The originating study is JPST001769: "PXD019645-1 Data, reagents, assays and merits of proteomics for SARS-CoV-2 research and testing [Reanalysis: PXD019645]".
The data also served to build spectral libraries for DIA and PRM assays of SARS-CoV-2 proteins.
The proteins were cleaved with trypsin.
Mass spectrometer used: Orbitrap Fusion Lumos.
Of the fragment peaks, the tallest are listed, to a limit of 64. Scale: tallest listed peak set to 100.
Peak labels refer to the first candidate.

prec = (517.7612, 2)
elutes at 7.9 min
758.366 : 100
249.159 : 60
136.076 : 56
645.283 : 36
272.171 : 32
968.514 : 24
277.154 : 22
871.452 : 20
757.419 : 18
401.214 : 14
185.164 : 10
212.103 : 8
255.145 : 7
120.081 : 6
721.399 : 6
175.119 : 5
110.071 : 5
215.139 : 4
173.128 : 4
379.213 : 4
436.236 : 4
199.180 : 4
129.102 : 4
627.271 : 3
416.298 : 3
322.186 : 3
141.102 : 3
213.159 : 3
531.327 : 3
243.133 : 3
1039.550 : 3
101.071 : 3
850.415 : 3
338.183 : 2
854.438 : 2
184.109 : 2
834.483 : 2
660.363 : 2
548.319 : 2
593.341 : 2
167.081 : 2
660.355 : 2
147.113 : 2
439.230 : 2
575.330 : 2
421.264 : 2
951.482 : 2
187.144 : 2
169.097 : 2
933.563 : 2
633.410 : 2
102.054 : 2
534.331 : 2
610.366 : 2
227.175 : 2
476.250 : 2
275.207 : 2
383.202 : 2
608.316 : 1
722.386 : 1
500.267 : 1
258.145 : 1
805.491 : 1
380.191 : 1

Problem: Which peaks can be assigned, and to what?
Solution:
- y1 +R, 175.119
- y2 +P, 272.171
- y3 +E, 401.214
- y5 +ED, 645.283
- y6 +L, 758.366
- y7 +L, 871.452
- b2 +YL, 277.154
- y2-NH3, 255.145
- y3-H2O, 383.202
- y5-H2O, 627.271
- a2, 249.159
- int(LL-CO), 199.180
- int(LE-CO), 215.139
- int(LL), 227.175
- int(LE), 243.133
- immonium E, 102.054
- immonium Y, 136.076

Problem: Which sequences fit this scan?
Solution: YLLEDEPR
ID confidence: 0.99

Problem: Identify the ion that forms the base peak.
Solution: The m/z 758.366 peak is y6, meaning the last 6 residues (LEDEPR), charge 1+.

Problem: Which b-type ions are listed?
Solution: b2.

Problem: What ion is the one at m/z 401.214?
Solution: m/z 401.214 = y3; the last 3 residues (EPR), charge 1+.

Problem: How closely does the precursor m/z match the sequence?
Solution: The calculated m/z equals 517.7613; accordingly, the error equals -0.2 ppm.